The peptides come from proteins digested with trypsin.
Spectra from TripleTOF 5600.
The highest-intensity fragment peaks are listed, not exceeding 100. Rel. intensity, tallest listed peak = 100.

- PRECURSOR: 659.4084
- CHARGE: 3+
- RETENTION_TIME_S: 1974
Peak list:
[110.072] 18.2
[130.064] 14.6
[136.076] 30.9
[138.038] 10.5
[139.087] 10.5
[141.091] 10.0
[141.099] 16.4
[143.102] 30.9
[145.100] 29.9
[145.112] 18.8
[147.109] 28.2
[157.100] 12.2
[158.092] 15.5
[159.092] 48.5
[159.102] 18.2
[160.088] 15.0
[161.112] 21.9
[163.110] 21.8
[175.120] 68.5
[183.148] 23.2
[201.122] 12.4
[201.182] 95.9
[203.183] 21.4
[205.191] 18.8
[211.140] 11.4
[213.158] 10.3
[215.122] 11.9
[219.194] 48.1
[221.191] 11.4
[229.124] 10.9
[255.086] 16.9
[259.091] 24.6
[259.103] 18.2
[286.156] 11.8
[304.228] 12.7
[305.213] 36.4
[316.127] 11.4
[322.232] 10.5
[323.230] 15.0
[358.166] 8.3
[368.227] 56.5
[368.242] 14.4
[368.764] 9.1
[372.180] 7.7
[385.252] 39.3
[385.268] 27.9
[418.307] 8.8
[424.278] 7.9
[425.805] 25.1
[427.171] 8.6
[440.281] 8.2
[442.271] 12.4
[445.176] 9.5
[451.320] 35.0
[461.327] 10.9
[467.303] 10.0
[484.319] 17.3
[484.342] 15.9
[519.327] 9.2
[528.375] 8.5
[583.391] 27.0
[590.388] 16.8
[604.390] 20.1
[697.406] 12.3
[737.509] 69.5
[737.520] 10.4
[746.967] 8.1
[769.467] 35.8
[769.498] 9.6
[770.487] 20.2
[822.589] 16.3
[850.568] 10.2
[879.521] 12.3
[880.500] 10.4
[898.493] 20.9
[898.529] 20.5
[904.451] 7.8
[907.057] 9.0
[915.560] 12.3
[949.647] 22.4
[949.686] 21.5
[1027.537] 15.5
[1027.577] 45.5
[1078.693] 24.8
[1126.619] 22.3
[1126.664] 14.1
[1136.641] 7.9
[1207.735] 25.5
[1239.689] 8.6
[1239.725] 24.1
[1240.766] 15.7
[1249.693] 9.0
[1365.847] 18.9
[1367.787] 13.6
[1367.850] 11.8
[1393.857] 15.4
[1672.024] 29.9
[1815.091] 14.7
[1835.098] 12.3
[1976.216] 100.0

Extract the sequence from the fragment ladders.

The precursor m/z of 659.4084 at charge 3+ translates to a neutral mass of 1975.203 Da.

Series: y; read from: C-terminus; start: water plus a proton (19.018):
y1 175.120: +156.102 = R
y3 385.252: +210.132 = a gap consistent with L/I + P
y4 484.319: +99.067 = V
y5 583.391: +99.072 = V
y6 769.467: +186.076 = W
y7 898.529: +129.062 = E
y(n) 1239.725: +341.196 = a gap (residues unknown)
From the final y ion to the whole peptide (MH+): 736.49 = K(+304.21) with the terminal +304.21

b ions: N-terminus first, starting mass one proton (1.007):
b1 737.509: +736.502 = K(+304.21) with the terminal +304.21
b3 949.647: +212.138 = a gap consistent with L/I + V
b4 1078.693: +129.046 = E
b5 1207.735: +129.042 = E

These steps get as far as (+304.21)-K(+304.21)<212.138>EEWVV<210.132>R, leaving the gaps open.

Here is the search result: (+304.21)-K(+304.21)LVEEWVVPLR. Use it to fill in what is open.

LV weighs 212.152, for the gap of 212.138.
PL weighs 210.137, for the gap of 210.132.
The peptide's calculated mass is 1975.208 Da.

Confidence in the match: 0.99
Matched peaks: y1 (175.120), y3 (385.252), y4 (484.319), y5 (583.391), y6 (769.467), y7 (898.529), y8 (1027.537), y9 (1126.619), y10 (1239.725), b1 (737.509), b2^2+ (425.805), b3 (949.647), b4 (1078.693), b5 (1207.735), b5^2+ (604.390), b6 (1393.857), b6^2+ (697.406), b7^2+ (746.967), y1-NH3 (158.092), y3-NH3 (368.227), y4-NH3 (467.303), y7-H2O (880.500), b9-NH3 (1672.024), a2 (822.589), precursor (1976.216), Imm-W (159.092), intact tag (305.213)